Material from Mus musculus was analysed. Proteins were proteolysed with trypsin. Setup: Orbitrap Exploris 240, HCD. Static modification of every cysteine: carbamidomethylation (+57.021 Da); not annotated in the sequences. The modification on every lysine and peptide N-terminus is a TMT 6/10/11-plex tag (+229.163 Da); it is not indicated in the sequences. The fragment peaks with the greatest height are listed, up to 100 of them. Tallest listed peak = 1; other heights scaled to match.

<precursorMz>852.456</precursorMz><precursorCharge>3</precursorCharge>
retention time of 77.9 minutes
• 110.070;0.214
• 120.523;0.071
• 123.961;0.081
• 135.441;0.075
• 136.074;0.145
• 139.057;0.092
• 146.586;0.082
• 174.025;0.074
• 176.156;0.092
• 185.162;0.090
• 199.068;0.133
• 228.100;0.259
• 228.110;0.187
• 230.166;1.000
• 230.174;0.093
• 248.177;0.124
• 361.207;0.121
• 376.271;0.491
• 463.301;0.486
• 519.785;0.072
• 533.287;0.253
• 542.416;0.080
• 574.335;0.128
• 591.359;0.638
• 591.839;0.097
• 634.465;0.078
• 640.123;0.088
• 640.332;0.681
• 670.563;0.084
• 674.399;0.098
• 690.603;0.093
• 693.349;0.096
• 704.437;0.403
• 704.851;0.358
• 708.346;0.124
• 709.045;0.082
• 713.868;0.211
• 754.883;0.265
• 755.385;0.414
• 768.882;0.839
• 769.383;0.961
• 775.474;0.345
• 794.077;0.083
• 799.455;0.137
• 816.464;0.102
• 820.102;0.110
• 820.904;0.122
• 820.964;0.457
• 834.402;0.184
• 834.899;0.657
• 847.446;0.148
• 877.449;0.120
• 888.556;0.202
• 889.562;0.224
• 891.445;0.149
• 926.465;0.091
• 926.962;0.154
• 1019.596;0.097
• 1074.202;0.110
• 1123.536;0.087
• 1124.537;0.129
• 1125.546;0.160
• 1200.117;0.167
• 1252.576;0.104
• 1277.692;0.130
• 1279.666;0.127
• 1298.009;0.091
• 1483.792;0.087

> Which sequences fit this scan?
MSMKEVDEQMLAIQSK, probability 99%

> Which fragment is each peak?
376.271 -> y(1) | 463.301 -> y(2) | 591.359 -> y(3) | 704.437 -> y(4) | 775.474 -> y(5) | 888.556 -> y(6) | 1019.596 -> y(7) | 574.335 -> y(8)(2+) | 361.207 -> b(1) | 533.287 -> b(5)(2+) | 1279.666 -> b(7) | 640.332 -> b(7)(2+) | 704.851 -> b(8)(2+) | 768.882 -> b(9)(2+) | 834.402 -> b(10)(2+) | 926.465 -> b(12)(2+) | 230.166 -> tag ion | 769.383 -> b(9)(2+) isotope | 889.562 -> y(6) isotope | 926.962 -> b(12)(2+) isotope